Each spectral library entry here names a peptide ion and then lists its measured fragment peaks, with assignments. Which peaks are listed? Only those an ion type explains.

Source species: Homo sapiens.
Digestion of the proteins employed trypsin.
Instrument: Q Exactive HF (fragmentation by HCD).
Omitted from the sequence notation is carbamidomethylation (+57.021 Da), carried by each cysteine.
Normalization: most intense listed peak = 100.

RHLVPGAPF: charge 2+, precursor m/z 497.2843
70.065; 77 P immonium
72.081; 24 V immonium
86.096; 100 L/I immonium
101.071; 2 internal GA-CO
110.071; 20 H immonium
112.087; 3 R-NH3 immonium
120.081; 25 F immonium
127.086; 7 internal PG-CO
129.066; 2 internal GA
155.082; 12 internal PG
166.086; 9 y1
169.134; 2 internal VP-CO
197.128; 7 internal VP
226.119; 6 internal PGA
251.151; 4 internal HL
263.139; 75 y2
330.701; 2 b6²⁺
334.177; 2 y3
407.254; 2 b3
478.324; 11 a4
488.251; 5 y5
506.321; 16 b4
660.394; 10 b6
703.436; 52 a7
731.431; 32 b7
Est. probability: 95%